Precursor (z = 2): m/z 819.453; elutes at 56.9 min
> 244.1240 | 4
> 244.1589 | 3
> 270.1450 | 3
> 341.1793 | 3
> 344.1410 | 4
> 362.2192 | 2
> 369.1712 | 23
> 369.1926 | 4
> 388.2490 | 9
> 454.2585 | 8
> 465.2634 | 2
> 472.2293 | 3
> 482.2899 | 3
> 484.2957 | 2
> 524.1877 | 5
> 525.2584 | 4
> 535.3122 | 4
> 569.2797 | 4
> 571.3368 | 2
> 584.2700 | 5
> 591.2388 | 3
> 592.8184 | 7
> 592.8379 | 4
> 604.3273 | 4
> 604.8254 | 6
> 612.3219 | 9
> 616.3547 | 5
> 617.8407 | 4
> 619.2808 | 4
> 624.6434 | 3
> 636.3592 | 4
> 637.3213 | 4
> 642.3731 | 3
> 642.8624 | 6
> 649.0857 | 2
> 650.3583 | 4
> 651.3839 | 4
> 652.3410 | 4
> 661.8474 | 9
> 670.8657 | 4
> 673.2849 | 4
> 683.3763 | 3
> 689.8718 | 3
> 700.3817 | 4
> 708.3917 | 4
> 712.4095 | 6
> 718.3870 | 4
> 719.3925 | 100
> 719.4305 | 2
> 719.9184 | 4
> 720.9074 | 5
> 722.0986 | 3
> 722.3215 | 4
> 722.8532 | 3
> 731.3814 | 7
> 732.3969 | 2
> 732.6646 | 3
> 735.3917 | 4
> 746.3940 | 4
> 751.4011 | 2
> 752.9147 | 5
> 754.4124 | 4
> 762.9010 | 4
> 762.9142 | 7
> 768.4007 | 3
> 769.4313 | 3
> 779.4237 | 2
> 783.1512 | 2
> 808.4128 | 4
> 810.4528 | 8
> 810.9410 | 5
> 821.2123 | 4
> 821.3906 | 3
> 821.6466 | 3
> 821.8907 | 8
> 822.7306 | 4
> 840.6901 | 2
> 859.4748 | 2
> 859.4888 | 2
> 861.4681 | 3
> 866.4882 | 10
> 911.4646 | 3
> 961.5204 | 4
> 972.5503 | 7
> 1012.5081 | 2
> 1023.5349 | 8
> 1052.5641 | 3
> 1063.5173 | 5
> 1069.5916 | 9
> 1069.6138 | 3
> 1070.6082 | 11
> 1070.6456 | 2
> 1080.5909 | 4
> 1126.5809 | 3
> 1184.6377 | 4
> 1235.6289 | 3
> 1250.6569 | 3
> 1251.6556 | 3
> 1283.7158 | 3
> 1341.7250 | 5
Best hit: LSPGVDPLKDVEALGK, 0.99
Formula: C73H124N18O24 | Backbone bonds with an ion: 12 of 15
Peak identities:
y14^2+ 719.3925
internal PGVD 369.1712
y4 388.2490
prec-18^2+ 810.4528
b5 454.2585
y15^2+ 762.9142
y9 972.5503
y7 731.3814
prec-17^2+ 810.9410
y6 616.3547
y11 1184.6377
y11^2+ 592.8379
b13-18^2+ 652.3410
b15^2+ 746.3940
y13^2+ 670.8657
b6 569.2797
internal DVE 344.1410
y15-17^2+ 754.4124
y10^2+ 535.3122
y12^2+ 642.3731
b12 iso1 1251.6556
internal SPGV 341.1793
y12 1283.7158
y10 1069.6138
b12 1250.6569
y8 859.4888
b8 779.4237

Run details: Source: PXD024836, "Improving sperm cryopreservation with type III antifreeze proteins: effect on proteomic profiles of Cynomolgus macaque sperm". The sample: organism: Macaca fascicularis; material: sperm. The peptides result from digestion with trypsin. Instrument | timsTOF Pro.